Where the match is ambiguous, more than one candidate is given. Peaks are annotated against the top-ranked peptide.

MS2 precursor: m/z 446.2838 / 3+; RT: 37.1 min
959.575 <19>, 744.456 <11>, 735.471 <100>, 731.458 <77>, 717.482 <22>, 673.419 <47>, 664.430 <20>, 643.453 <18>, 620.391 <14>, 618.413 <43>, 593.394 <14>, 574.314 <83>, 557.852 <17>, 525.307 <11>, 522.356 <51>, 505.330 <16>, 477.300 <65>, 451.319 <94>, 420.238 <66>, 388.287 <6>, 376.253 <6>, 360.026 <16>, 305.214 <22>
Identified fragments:
305.21,intact tag
376.25,b1
451.32,y1
477.30,b2
505.33,y2-NH3
522.36,y2
593.39,y3
664.43,y4
673.42,b4
744.46,b5
Matches:
  [TMTpro]-ATPVAAAK[TMTpro]	90%
Chemical formula: C48[13C]14H107N11[15N]4O16; Protein match: Microtubule-associated protein 1S (MAP1S, Q66K74); Precursor neutral mass: 1335.830 Da; Order not shown by the fragments: P3-V4

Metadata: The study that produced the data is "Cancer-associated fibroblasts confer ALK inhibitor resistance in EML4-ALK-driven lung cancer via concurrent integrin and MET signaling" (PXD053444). The sample was sourced from Homo sapiens. Sample details: run type: fraction series; extract: whole proteome (no phospho-enrichment); tmt channels: vehicle (DMSO) or ALK inhibitor (AL1), monoculture or coculture with fibroblasts, 4 replicates each; fraction: 17. Digestion: trypsin. Tandem mass spectra were obtained on Q Exactive.